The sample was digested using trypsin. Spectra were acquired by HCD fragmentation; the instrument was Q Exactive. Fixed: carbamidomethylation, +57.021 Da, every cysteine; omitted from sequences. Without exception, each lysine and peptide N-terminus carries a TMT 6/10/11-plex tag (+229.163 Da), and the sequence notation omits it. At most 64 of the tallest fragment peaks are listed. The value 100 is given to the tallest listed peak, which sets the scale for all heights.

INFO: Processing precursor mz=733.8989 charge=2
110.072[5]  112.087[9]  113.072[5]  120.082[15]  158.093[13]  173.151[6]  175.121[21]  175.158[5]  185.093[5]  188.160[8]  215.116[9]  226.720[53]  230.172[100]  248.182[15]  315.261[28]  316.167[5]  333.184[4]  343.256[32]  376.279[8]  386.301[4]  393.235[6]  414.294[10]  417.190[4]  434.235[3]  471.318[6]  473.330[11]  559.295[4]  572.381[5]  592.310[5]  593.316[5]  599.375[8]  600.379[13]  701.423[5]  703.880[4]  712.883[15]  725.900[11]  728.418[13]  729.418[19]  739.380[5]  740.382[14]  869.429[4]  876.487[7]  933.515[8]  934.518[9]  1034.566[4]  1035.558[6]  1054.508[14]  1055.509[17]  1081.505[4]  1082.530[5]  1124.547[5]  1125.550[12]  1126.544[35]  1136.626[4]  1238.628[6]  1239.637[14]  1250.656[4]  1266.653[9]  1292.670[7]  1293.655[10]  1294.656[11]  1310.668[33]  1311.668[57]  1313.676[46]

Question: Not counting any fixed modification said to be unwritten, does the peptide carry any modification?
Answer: No modification to report.

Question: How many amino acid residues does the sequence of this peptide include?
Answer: 12 amino acid residues.

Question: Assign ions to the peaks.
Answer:
- y1 +R, 175.121
- y3 +TG, 333.184
- y4 +T, 434.235
- y6 +GT, 592.310
- y7 +F, 739.380
- y11, 1124.547
- b1 +L, 343.256
- b2 +A, 414.294
- b3 +G, 471.318
- b4 +Q, 599.375
- b5 +E, 728.418
- b11, 1292.670
- y1-17, 158.093
- y2-17, 215.116
- y3-17, 316.167
- a1, 315.261
- a2, 386.301
- R-17 immonium, 112.087
- F immonium, 120.082
- tag ion, 230.172
- b11 iso1, 1293.655
- b11 iso2, 1294.656

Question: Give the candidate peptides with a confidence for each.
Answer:
1. LAGQEFGTTTGR - 0.99